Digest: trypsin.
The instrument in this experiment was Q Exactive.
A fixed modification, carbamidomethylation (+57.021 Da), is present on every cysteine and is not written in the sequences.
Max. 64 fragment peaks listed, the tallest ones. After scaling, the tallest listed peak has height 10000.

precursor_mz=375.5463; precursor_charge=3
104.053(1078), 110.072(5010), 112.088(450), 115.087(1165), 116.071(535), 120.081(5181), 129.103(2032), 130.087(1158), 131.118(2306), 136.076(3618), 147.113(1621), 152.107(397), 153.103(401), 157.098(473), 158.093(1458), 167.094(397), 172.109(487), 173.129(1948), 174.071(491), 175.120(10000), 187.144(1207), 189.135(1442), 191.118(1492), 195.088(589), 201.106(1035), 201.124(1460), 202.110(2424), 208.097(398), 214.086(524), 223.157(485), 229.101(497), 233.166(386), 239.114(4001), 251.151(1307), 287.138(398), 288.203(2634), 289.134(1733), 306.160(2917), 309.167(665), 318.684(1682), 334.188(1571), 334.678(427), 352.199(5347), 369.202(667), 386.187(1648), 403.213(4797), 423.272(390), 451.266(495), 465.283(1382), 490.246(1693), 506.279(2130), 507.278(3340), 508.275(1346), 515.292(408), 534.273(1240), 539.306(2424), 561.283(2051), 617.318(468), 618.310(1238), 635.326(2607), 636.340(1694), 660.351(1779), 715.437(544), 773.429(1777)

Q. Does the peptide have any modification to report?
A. No.

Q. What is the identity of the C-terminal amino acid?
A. Residue: arginine (R).

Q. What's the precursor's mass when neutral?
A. 1123.617 Da, from (m/z − 1.00728) × 3.

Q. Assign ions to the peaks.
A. y1 = 175.120; y2 = 306.160; y3 = 403.213; y3++ = 202.110; y4 = 490.246; y5 = 561.283; y6 = 660.351; y7 = 773.429; y9++ = 506.279; b3 = 352.199; b4 = 465.283; y1-NH3 = 158.093; y2-NH3 = 289.134; y3-NH3 = 386.187; b3-H2O = 334.188; a2 = 187.144; PM-CO internal = 201.106; HL-CO internal = 223.157; PM internal = 229.101; TH internal = 239.114; HL internal = 251.151; THLV internal = 451.266; immonium M = 104.053; immonium H = 110.072; immonium R-NH3 = 112.088

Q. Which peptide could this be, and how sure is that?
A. ITHLVASPMR 99%

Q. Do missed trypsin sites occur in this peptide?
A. No, none.

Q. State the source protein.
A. Phosphoglycerate mutase (NCU04016, Q1K613), residues 52 to 61.

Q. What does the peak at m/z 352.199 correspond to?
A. It is b3 at m/z 352.199: the first 3 residues (ITH), charge 1+.

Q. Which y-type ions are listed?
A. y1, y2, y3, y4, y5, y6, y7 and y9.